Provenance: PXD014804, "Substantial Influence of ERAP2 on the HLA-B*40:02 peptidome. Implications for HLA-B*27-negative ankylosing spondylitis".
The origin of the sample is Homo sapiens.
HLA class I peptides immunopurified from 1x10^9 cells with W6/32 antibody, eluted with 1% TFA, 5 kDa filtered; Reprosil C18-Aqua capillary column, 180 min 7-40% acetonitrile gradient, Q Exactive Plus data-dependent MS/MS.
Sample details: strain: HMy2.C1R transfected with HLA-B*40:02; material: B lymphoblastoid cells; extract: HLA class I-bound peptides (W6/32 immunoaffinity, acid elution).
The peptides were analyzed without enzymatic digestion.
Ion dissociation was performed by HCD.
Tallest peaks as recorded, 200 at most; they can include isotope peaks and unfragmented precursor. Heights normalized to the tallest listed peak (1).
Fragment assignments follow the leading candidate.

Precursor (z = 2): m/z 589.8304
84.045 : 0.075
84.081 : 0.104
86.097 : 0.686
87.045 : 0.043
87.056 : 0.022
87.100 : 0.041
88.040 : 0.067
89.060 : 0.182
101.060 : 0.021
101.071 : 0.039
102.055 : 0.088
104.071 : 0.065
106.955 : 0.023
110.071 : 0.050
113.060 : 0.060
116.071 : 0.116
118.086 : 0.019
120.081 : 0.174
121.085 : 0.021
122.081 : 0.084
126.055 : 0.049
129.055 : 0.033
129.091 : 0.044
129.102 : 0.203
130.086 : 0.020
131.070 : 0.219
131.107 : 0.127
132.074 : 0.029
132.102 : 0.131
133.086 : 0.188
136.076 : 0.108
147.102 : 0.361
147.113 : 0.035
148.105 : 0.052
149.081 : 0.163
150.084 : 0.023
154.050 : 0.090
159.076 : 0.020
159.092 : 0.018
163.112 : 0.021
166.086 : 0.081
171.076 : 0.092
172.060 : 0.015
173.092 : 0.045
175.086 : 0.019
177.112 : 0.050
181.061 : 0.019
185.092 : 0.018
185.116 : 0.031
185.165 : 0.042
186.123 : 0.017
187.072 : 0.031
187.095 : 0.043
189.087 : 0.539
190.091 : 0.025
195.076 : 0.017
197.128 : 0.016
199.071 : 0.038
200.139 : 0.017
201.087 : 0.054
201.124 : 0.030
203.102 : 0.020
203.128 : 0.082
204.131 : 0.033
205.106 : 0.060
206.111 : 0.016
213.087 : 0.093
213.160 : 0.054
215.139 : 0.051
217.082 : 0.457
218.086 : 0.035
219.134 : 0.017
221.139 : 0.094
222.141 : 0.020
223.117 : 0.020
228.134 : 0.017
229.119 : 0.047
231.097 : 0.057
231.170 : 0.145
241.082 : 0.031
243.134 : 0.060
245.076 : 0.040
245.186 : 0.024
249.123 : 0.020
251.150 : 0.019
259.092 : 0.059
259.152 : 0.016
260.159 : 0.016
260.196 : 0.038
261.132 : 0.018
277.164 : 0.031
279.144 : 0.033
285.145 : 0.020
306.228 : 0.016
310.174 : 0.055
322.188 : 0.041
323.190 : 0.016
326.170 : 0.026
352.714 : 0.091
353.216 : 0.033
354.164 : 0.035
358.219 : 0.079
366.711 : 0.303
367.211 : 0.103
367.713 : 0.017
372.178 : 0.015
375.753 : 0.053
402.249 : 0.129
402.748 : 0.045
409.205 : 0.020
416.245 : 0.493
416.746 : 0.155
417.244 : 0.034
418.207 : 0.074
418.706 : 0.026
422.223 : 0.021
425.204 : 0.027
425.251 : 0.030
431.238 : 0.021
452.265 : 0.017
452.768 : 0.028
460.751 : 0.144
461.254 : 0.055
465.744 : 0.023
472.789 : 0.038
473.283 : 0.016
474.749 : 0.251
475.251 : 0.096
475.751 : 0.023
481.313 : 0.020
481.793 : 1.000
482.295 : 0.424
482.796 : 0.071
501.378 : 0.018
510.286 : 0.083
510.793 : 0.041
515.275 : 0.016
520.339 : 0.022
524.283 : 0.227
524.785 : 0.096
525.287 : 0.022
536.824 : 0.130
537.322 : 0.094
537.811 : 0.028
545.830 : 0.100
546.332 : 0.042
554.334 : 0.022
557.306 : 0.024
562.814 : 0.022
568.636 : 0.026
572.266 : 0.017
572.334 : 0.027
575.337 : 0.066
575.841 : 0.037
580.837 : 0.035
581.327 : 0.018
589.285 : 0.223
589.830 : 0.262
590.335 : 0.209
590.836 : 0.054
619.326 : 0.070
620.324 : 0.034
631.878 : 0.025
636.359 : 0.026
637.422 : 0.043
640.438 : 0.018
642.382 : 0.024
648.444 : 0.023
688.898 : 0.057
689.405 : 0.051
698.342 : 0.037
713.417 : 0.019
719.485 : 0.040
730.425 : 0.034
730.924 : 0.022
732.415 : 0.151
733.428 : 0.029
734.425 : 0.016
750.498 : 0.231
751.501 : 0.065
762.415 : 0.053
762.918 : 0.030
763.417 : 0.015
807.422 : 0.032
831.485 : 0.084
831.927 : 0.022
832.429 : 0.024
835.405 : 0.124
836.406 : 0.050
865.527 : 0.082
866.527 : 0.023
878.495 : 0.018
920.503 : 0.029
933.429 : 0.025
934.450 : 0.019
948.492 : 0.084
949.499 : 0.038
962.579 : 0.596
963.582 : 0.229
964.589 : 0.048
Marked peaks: 132.102 [y1], 231.170 [y2], 481.313 [y4], 750.498 [y6], 375.753 [y6++], 865.527 [y7], 962.579 [y8], 481.793 [y8++], 217.082 [b2], 698.342 [b6], 835.405 [b7], 418.207 [b7++], 948.492 [b8], 474.749 [b8++], 524.283 [b9++], 213.160 [y2-H2O], 472.789 [y8-H2O++], 473.283 [y8-NH3++], 199.071 [b2-H2O], 409.205 [b7-H2O++], 465.744 [b8-H2O++], 515.275 [b9-H2O++], 189.087 [a2], 589.830 [precursor++], 185.092 [internal PD-CO], 201.124 [internal DL-CO], 213.087 [internal PD], 229.119 [internal DL], 251.150 [internal HL], 326.170 [internal PDL], 520.339 [internal LRHL], 732.415 [internal PDLRHL], 84.045 [immonium E-H2O], 86.097 [immonium L/I], 88.040 [immonium D], 102.055 [immonium E], 110.071 [immonium H], 87.100 [immonium L/I iso1], 190.091 [a2 iso1], 218.086 [b2 iso1], 418.706 [b7++ iso1], 475.251 [b8++ iso1], 475.751 [b8++ iso2], 482.295 [y8++ iso1], 482.796 [y8++ iso2], 524.785 [b9++ iso1], 525.287 [b9++ iso2], 590.335 [precursor++ iso1], 590.836 [precursor++ iso2], 751.501 [y6 iso1], 836.406 [b7 iso1], 866.527 [y7 iso1], 949.499 [b8 iso1], 963.582 [y8 iso1], 964.589 [y8 iso2]
Best hit: SEPDLRHLVL
ID confidence: confident
Also possible: nothing close
Chemical formula: C52H87N15O16
Theoretical neutral mass: 1177.6455 Da
Precursor mass error: +0.6 ppm
Intensity explained: 48%
Bond coverage: 7 of 9
Protein: SERTA domain-containing protein 1 (SERTAD1, Q9UHV2)
Residues: 60-69
Taxon: Homo sapiens
Neutral mass: 1177.646 Da
Order not shown by the fragments: S1-E2, L5-R6